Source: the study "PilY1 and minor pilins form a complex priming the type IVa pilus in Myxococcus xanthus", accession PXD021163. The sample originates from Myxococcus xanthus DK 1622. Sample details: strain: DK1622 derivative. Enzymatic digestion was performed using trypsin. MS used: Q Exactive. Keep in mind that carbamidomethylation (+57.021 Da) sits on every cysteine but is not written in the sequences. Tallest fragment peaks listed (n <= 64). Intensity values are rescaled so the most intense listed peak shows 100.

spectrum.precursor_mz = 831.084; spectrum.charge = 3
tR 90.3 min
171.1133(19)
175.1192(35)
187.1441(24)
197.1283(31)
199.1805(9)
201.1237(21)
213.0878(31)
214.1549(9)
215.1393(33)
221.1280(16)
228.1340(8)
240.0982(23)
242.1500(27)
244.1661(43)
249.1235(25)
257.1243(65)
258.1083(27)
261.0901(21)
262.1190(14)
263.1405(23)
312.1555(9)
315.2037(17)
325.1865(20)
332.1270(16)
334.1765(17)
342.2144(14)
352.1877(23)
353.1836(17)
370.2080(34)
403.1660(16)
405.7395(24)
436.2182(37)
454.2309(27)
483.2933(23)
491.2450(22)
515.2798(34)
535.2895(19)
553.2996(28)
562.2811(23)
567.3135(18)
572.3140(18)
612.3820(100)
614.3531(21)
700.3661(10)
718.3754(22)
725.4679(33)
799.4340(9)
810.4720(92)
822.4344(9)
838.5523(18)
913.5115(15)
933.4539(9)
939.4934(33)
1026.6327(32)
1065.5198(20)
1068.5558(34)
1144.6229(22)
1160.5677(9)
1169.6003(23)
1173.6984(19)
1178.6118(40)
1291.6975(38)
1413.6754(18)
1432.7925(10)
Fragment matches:
244.1661	y2 +PK
315.2037	y3 +A
515.2798	y5 +AE
614.3531	y6 +V
810.4720	y8 +PV
405.7395	y8²⁺
1068.5558	y10 +EE
1169.6003	y11 +T
1413.6754	y13 +DE
258.1083	b2 +EQ
718.3754	b6
240.0982	b2-H2O
353.1836	b3-H2O
454.2309	b4-H2O
553.2996	b5-H2O
700.3661	b6-H2O
799.4340	b7-H2O
567.3135	internal PVVAEA
Leading candidate: EQLTVFVNFDETEEPVVAEAPK
Estimated confidence: high
Bonds covered: 10 of 21
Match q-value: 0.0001
From protein: DNA-directed RNA polymerase subunit alpha (rpoA, Q1D748)
Location: 229-250
Species: Myxococcus xanthus
Residues whose order the peaks leave open: E1-Q2, L3-F6, V7-F9, D10-E11, P15-V16, A18-E19, P21-K22